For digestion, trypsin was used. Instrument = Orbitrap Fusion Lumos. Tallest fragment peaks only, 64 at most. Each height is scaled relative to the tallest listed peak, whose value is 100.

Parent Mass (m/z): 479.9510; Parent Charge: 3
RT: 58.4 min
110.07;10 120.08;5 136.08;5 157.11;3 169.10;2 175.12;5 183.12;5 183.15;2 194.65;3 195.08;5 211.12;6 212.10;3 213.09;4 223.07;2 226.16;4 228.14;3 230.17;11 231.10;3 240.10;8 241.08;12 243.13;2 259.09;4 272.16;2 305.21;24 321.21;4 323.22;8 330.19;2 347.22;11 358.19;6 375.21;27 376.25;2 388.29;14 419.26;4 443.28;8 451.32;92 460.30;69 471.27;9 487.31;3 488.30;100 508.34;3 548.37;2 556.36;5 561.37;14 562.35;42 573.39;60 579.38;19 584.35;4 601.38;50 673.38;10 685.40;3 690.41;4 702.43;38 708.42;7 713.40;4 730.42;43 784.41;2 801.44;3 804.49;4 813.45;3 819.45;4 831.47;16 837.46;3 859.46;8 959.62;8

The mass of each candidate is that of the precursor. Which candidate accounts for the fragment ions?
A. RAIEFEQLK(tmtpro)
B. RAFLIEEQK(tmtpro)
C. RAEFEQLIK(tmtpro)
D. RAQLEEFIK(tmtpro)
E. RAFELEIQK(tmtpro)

RAFLIEEQK(tmtpro), candidate B. Number of matched b and y ions: 3 for A, 11 for B, 3 for C, 3 for D and 6 for E.

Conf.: high
Annotation:
immonium F	120.08
b2-17	211.12
y1^2+	226.16
b2	228.14
int(EE-28)	231.10
int(EE-18)	241.08
int(IE)	243.13
int(EE)	259.09
intact tag	305.21
a3	347.22
b3-17	358.19
b3	375.21
y1	451.32
a4	460.30
b4-17	471.27
b4	488.30
y2-18	561.37
y2-17	562.35
a5	573.39
y2	579.38
b5-17	584.35
b5	601.38
y3-18	690.41
a6	702.43
y3	708.42
b6-17	713.40
b6	730.42
y4-18	819.45
a7	831.47
y4	837.46
b7	859.46